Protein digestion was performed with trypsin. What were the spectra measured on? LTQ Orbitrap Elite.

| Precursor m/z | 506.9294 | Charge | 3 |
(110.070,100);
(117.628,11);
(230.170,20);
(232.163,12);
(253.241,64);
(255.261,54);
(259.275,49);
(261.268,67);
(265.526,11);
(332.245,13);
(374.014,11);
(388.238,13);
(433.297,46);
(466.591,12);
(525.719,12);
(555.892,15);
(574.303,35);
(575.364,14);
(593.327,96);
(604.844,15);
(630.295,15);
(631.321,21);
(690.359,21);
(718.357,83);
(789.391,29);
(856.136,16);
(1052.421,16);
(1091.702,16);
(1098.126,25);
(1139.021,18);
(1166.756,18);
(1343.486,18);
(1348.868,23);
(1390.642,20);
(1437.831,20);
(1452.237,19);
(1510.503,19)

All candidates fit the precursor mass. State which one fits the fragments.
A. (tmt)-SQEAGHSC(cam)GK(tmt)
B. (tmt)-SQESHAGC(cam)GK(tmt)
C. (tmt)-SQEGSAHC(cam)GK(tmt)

The answer is C. Number of matched b and y ions: 3 for A, 3 for B and 6 for C.

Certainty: 99%
Peak assignments: 110.070 is H immonium | 230.170 is intact tag | 433.297 is y2+ | 574.303 is b3+ | 593.327 is y3+ | 631.321 is b4+ | 690.359 is a5+ | 718.357 is b5+ | 789.391 is b6+